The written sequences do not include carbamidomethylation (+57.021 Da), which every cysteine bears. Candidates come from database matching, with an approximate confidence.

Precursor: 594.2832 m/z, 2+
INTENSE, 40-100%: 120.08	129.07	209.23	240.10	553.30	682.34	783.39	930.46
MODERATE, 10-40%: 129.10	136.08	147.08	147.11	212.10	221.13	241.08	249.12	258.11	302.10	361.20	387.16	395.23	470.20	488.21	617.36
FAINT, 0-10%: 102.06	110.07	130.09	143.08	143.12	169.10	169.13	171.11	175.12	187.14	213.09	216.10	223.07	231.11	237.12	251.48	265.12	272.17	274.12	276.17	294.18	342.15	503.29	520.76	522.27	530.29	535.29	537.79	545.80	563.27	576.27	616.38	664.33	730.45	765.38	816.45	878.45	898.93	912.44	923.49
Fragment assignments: 120.08 (imm F) | 783.39 (y7) | 240.10 (b2-H2O) | 930.46 (y8) | 553.30 (y5) | 682.34 (y6) | 129.10 (y1-H2O) | 258.11 (b2) | 249.12 (int(FT)) | 147.11 (y1) | 387.16 (b3-H2O) | 221.13 (int(FT-CO)) | 488.21 (b4-H2O) | 395.23 (y3) | 241.08 (b2-NH3) | 231.11 (int(FT-H2O)) | 664.33 (y6-H2O) | 102.06 (a1) | 130.09 (y1-NH3) | 765.38 (y7-H2O) | 535.29 (y5-H2O) | 294.18 (y2) | 912.44 (y8-H2O) | 520.76 (y9-H2O++)
Best match: EQFTEGTTFK (firm)
Precursor mass error: +1.0 ppm | From protein: Probable tRNA sulfurtransferase (thiI, A0A3S6QTE5) | Residues: 98-107 | Species: Liquorilactobacillus hordei | Observed mass: 1186.552 Da | Residues the ladder does not order: E1-Q2, G6-T7

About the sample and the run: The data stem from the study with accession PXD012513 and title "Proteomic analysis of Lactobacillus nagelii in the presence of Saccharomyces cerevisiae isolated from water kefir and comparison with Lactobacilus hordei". Conditions of this sample: organism: Liquorilactobacillus hordei; strain: TMW 1.1822; material: whole culture cells; treatment: none (single culture); time: 10 hour; medium: water kefir medium. Enzyme used for proteolysis: trypsin. MS/MS on Q Exactive HF, fragmentation by HCD.